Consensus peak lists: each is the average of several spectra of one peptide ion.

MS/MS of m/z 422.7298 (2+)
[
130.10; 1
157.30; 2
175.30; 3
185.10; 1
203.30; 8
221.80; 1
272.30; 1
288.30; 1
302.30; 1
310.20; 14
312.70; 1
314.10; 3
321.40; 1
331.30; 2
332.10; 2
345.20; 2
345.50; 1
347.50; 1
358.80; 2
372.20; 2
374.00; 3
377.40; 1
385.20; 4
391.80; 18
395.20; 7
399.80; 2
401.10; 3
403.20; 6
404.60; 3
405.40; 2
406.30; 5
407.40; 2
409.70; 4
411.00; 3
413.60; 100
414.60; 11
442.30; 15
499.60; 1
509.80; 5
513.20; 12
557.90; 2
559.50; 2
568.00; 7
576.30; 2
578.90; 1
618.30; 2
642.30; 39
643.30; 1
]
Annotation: 314.10 b(3)-H2O | 332.10 b(3) | 385.20 b(4)-H2O | 403.20 b(4) | 413.60 prec-H2O++ | 442.30 y(4) | 513.20 y(5) | 642.30 y(6) | 643.30 y(6) isotope
Leading candidate: TTEAPGLR
Match confidence: 99%
Modified residues: none; Elemental formula: C35H61N11O13; Calculated monoisotopic mass: 843.4450 Da; Protein: Lysine-specific permease LysP (lysP, P25737); Protein positions: 7-14; Protein's organism: Escherichia coli; Order not fixed by the main ion series: P5-R8

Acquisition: The biological material was derived from Escherichia coli. Ion dissociation was performed by CID. Expect fragment mass errors of up to 0.5 m/z.